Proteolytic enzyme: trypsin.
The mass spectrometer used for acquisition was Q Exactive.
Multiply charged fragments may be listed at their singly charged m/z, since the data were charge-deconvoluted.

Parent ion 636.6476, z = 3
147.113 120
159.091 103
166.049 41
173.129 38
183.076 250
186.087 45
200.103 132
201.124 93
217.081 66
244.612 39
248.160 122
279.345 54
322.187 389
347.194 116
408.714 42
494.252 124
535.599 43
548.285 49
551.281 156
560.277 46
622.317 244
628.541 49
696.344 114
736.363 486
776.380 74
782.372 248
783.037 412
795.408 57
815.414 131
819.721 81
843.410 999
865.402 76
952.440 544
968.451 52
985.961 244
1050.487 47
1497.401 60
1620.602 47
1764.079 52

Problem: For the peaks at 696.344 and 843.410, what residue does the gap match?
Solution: It works out to 147.066, which fits phenylalanine (F) (residue mass 147.068).

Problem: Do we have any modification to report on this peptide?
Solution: No, none to report.

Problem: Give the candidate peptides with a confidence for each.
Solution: AIHPGYGFLSENAGFAEK (prob. 99%)

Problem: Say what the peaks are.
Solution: 147.113 -> y1, 347.194 -> y3, 551.281 -> y5, 622.317 -> y6, 736.363 -> y7, 865.402 -> y8, 952.440 -> y9, 322.187 -> b3, 696.344 -> b7, 843.410 -> b8, 815.414 -> a8, 173.129 -> internal-LS-CO, 186.087 -> internal-NA, 201.124 -> internal-LS, 217.081 -> internal-SE